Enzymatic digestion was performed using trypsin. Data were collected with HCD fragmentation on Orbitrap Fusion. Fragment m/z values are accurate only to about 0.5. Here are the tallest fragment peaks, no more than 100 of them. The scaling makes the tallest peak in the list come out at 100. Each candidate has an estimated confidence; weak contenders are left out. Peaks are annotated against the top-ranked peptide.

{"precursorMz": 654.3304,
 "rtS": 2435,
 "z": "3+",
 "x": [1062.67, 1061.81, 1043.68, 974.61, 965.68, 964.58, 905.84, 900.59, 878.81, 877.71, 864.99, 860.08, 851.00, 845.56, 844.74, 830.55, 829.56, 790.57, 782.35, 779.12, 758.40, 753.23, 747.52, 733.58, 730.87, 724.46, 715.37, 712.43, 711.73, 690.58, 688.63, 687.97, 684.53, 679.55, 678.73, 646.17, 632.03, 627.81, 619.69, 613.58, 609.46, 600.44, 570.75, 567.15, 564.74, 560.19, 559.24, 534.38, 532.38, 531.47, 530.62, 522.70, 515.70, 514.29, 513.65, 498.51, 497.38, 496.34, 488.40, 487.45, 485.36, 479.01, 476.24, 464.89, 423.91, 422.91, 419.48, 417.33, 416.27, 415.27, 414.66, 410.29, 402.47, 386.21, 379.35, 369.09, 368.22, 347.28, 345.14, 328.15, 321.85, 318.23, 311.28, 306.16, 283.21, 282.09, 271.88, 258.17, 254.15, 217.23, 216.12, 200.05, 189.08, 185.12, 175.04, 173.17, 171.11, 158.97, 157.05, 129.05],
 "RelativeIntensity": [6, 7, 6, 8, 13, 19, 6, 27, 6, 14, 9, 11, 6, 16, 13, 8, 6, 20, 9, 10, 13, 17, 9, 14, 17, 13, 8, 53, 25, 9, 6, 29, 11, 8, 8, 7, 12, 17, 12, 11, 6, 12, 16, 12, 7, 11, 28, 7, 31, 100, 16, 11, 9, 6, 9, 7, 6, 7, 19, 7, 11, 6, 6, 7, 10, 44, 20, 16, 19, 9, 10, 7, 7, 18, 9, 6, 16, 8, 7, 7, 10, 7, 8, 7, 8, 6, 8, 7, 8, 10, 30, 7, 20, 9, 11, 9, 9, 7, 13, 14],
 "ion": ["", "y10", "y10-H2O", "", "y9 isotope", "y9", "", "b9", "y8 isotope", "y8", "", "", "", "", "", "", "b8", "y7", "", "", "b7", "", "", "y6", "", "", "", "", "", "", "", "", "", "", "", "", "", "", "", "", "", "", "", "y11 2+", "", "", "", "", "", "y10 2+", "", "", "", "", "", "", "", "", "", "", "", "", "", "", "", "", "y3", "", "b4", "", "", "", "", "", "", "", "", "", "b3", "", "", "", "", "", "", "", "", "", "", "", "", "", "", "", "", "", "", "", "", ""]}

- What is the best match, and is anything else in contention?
    SEQAVKDAAPSSGNSILMR (prob. 99%)